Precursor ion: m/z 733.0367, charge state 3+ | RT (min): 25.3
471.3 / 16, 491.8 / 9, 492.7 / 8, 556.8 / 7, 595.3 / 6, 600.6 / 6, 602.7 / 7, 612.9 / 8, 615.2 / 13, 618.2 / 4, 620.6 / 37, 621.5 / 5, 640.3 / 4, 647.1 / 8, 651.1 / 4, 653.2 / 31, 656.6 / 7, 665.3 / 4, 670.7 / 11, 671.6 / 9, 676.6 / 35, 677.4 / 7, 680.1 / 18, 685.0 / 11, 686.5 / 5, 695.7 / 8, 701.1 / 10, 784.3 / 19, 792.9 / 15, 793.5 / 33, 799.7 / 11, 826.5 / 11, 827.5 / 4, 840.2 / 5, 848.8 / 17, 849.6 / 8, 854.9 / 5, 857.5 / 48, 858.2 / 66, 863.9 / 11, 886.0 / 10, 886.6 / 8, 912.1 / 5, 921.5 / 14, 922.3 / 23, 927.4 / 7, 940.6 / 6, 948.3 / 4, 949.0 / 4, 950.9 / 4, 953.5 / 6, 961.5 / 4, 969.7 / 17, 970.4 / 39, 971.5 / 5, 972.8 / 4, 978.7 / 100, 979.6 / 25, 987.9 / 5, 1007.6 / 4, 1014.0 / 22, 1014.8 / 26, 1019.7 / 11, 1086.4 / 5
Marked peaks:
471.3	y4+
826.5	y7+
491.8	y8++
620.6	y10++
685.0	y11++
792.9	y13++
857.5	y14++
921.5	y15++
978.7	y16++
1014.0	y17++
676.6	y17+++
1086.4	b9+
686.5	b11++
799.7	b13++
863.9	b14++
969.7	y16-H2O++
595.3	b5-H2O+
827.5	y7+ isotope
Match: (cam)-LANKEESEKERPEEQAPR (prob. 80%)
Neutral mass: 2196.088 Da

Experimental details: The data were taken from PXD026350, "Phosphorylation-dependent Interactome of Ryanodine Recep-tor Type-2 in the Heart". The sample derives from Mus musculus. Experimental condition: material: heart ventricle lysate. Cleavage enzyme: trypsin. Instrument used: LTQ Orbitrap Discovery. Fragmentation used: CID. Fragments were measured at unit resolution, so match them within 0.5 m/z.